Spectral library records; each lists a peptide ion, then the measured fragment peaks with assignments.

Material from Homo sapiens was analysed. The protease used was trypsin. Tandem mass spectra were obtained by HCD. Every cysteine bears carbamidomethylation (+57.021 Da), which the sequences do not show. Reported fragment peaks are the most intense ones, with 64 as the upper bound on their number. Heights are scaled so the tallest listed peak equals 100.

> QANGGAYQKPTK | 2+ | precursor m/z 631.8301
[101.07] 20 (a1)
[110.07] 31
[112.09] 9
[129.10] 49 (y1-H2O)
[130.09] 20 (y1-NH3)
[136.08] 18 (Y immonium)
[147.11] 38 (y1)
[154.10] 12
[155.08] 25
[172.11] 33 (a2)
[175.12] 45
[182.09] 13 (b2-H2O)
[183.08] 15 (b2-NH3)
[199.11] 8 (int(PT))
[200.10] 29 (b2)
[216.10] 9
[230.08] 10
[240.13] 9
[248.16] 10 (y2)
[257.16] 9 (int(QK))
[292.13] 14 (int(YQ))
[297.12] 14 (b3-NH3)
[309.13] 14
[345.21] 65 (y3)
[354.14] 18 (b4-NH3)
[394.14] 13
[411.16] 25 (b5-NH3)
[433.26] 10
[461.25] 17
[473.31] 20 (y4)
[475.26] 9 (y9^2)
[476.25] 8
[482.20] 17 (b6-NH3)
[503.30] 14
[518.28] 15
[532.28] 13 (y10^2)
[564.30] 8
[570.25] 8
[578.74] 10
[587.30] 18
[593.32] 8
[599.31] 9
[599.81] 18
[601.35] 9
[604.32] 23
[605.30] 9
[608.32] 15
[608.82] 11
[613.30] 9
[613.83] 11
[614.31] 39
[615.85] 17
[622.34] 11
[622.82] 76 (parent-H2O^2)
[623.32] 100 (parent-NH3^2)
[623.76] 17
[764.43] 20 (y6)
[835.47] 11 (y7)
[892.49] 11 (y8)
[900.43] 8 (b9-H2O)
[949.51] 16 (y9)
[1046.48] 8
[1063.55] 32 (y10)
[1089.43] 9
Est. probability: 0.99

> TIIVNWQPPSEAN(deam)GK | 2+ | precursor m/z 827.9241
[110.07] 8
[120.08] 6
[129.10] 10 (y1-H2O)
[130.09] 5 (y1-NH3)
[136.08] 4
[147.11] 6 (y1)
[159.09] 7 (W immonium)
[171.09] 4
[175.12] 7
[183.15] 3
[185.16] 8 (int(IV-CO))
[186.12] 3 (y2-H2O)
[187.14] 30 (a2)
[199.09] 8
[204.13] 8 (y2)
[213.16] 7 (int(IV))
[214.12] 4 (int(VN))
[215.14] 42 (b2)
[221.13] 4
[227.08] 3
[228.13] 5
[242.19] 3
[244.17] 5
[251.15] 4
[270.18] 4
[273.13] 4 (int(NW-CO))
[284.18] 3
[295.14] 9
[301.13] 6 (int(NW))
[301.17] 4
[315.15] 4 (int(WQ))
[319.16] 8 (y3)
[319.18] 3
[327.20] 9 (int(IVN))
[328.22] 24 (b3)
[364.24] 3
[390.20] 7 (y4)
[400.20] 3 (int(VNW))
[411.19] 6 (int(PPSE))
[427.29] 5 (b4)
[429.19] 4 (int(NWQ))
[482.22] 8 (int(PPSEA))
[547.27] 7
[597.25] 23 (int(PPSEAN(deam)))
[606.27] 3 (y6)
[672.28] 6
[703.32] 12 (y7)
[727.41] 4 (b6)
[729.35] 4
[744.38] 3
[782.37] 12 (y8-H2O)
[800.38] 100 (y8)
[837.38] 4
[853.36] 4
[857.46] 4
[910.43] 9 (y9-H2O)
[911.41] 11 (y9-NH3)
[957.53] 7
[1110.50] 4
[1114.52] 4 (y10)
[1120.60] 3
[1121.60] 6
[1228.56] 4 (y11)
[1282.55] 13
Est. probability: 0.99